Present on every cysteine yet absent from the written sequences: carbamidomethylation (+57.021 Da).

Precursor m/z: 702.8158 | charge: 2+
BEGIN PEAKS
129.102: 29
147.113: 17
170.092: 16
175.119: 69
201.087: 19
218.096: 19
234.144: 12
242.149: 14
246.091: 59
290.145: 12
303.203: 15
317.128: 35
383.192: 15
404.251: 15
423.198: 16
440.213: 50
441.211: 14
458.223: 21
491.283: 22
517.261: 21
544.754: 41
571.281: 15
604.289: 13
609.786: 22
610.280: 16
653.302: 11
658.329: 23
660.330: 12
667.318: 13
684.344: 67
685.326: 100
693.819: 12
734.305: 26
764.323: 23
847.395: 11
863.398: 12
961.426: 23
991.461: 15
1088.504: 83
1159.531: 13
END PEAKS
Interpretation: NMAPGAVCSPGESK [very high, 99%]
Modified residues: only the fixed ones | Molecular formula: C56H93N17O21S2 | Error: -0.2 ppm | Matched intensity: 38% | Backbone bonds with an ion: 8 of 13 | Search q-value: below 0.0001 | Organism: Homo sapiens | Measured neutral mass: 1403.617 Da
Interpreted peaks: 147.113 is y1 | 234.144 is y2 | 517.261 is y5 | 604.289 is y6 | 764.323 is y7 | 863.398 is y8 | 1088.504 is y11 | 544.754 is y11^2+ | 1159.531 is y12 | 246.091 is b2 | 317.128 is b3 | 129.102 is y1-H2O | 423.198 is y8-H2O^2+ | 218.096 is a2

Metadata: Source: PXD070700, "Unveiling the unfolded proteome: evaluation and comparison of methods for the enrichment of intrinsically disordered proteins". The specimen is from Homo sapiens. Sample conditions: strain: MDA-MB-231; material: cells; health: breast adenocarcinoma; medium: DMEM with 10% fetal bovine serum. Digestion enzyme: trypsin. MS2 spectra: HCD, acquired on Orbitrap Exploris 240.